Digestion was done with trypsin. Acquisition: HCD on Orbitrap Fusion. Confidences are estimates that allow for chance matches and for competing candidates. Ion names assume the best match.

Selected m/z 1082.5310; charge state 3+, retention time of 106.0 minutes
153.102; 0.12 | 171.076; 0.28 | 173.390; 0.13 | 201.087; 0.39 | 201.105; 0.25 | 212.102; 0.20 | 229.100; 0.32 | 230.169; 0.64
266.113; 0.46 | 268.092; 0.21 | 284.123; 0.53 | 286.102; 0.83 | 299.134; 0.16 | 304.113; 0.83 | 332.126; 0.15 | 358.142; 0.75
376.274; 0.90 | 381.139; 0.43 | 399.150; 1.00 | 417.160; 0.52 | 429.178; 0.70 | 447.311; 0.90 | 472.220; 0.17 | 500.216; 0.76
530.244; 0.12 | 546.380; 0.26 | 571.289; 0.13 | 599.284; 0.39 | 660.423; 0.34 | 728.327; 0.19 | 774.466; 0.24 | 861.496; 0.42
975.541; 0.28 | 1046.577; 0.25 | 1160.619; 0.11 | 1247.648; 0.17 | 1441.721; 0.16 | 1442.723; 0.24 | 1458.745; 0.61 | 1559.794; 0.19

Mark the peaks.
376.27 y1 +K(+229.16)
447.31 y2 +A
546.38 y3 +V
660.42 y4 +N
774.47 y5 +N
861.50 y6 +S
975.54 y7 +N
1046.58 y8 +A
1160.62 y9 +N
1247.65 y10 +S
1458.75 y12 +PN
1559.79 y13 +T
201.09 b2 +(+42.01)-AS
417.16 b4 +TD
530.24 b5 +I
1441.72 y12-NH3
284.12 b3-H2O
399.15 b4-H2O
201.11 internal PM-CO
212.10 internal PN
229.10 internal PM
286.10 internal STD-H2O
299.13 internal PNS
304.11 internal STD
332.13 internal MEA
358.14 internal PME
429.18 internal PMEA
500.22 internal PMEAA
599.28 internal PMEAAV
230.17 tag ion
1442.72 y12-NH3 13C

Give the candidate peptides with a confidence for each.
(+42.01)-ASTDIPMEAAVESATGITPNSNANSNNVAK(+229.16)
Confidence: 0.99
Other possibilities: none close